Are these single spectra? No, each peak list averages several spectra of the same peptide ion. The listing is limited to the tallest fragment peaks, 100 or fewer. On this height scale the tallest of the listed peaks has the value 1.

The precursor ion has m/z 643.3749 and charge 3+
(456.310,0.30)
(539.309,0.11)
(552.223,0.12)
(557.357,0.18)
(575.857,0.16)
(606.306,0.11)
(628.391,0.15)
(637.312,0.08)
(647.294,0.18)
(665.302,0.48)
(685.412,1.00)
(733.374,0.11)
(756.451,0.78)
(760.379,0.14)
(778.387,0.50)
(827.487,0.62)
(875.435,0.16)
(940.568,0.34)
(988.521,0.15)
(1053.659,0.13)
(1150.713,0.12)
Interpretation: TAYSELLPILAAGATPLVK - 99%
Modified residues: none
Elemental formula: C90H150N20O26
Calculated mass: 1927.1030 Da
Bonds covered: 11 of 18
Order not shown by the fragments: T1-E5, P16-K19
Annotation: 456.310 y4; 557.357 y5; 628.391 y6; 685.412 y7; 756.451 y8; 827.487 y9; 940.568 y10; 1053.659 y11; 1150.713 y12; 575.857 y12(2+); 552.223 b5; 665.302 b6; 778.387 b7; 875.435 b8; 988.521 b9; 647.294 b6-H2O; 760.379 b7-H2O; 637.312 a6

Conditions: Sample origin: Zea mays. Fragmentation | CID.